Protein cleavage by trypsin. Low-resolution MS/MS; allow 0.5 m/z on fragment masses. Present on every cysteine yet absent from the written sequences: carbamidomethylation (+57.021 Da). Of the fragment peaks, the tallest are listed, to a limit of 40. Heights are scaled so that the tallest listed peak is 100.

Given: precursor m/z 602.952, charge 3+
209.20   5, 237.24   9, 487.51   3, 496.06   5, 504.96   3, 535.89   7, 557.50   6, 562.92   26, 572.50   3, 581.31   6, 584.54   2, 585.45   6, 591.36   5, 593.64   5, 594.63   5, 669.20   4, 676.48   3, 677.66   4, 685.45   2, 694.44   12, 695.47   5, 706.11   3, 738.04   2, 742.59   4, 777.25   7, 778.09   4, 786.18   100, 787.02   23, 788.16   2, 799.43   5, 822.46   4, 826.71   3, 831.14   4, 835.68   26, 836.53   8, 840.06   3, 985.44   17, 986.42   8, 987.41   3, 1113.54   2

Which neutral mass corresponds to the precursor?
The neutral mass is 1805.834 Da, from (m/z − 1.00728) × 3.

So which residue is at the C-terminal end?
Lysine, K.

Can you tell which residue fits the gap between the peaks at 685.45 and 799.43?
Between the peaks lies a gap of 113.98, matching asparagine (N), for which the residue mass is 114.04.

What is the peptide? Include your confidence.
HVSEQLKGENCQYSK
Match confidence: confident

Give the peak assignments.
a2 (209.20), b2 (237.24), b9²⁺ (504.96), b5 (581.31), b6-H2O (676.48), y5 (685.45), b6 (694.44), b6 iso1 (695.47), b12²⁺ (706.11), y12²⁺ (742.59), y13²⁺ (786.18), y6 (799.43), b7 (822.46), b14²⁺ (831.14), y14²⁺ (835.68), y8 (985.44), y8 iso1 (986.42), y9 (1113.54)

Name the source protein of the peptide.
Adenylate cyclase type 9 (A0A8W8LAS6), residues 917 to 931; it is shared, with other genes numbering 1.

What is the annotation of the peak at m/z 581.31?
m/z 581.31 is labelled b5, which refers to the first 5 residues (HVSEQ), charge 1+.

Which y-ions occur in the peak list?
y5, y6, y8, y9, y12, y13 and y14.

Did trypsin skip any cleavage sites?
1, after K7.